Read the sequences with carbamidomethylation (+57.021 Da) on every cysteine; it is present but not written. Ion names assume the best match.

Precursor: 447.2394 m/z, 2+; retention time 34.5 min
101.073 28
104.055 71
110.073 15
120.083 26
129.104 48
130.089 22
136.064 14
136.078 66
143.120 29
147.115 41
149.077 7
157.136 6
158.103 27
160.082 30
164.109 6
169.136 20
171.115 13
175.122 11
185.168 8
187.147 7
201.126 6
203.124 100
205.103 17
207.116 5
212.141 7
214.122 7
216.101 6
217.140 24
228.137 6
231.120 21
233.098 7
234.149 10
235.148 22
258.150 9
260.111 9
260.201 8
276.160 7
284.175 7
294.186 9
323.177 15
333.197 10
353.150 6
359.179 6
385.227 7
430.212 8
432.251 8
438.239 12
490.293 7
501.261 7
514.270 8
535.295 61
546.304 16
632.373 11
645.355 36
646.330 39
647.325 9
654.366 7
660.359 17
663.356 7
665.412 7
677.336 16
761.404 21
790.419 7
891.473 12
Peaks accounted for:
ion	m/z
imm Q	101.073
imm M	104.055
imm F	120.083
y1-18	129.104
y1-17	130.089
y1	147.115
a2	203.124
b2	231.120
y2	294.186
y6-18(2+)	323.177
b3	359.179
y4	438.239
y5	535.295
y6-17	646.330
y6	663.356
Suggested sequence: MVQPGSFK
Confidence: 0.99
Theoretical neutral mass: 892.4477 Da; Mass error: +18.5 ppm; Matched intensity: 44%; Backbone bonds with an ion: 5 of 7; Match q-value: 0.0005; Precursor neutral mass: 892.464 Da; Residues whose order the peaks leave open: M1-V2, G5-S6

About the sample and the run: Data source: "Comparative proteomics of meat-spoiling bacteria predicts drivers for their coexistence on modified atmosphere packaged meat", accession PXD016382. Conditions of this sample: material: bacterial cells; medium: meat simulation medium; time: exponential growth phase. Peptides were generated by digestion with trypsin. MS instrument: Q Exactive HF-X | fragmentation: HCD.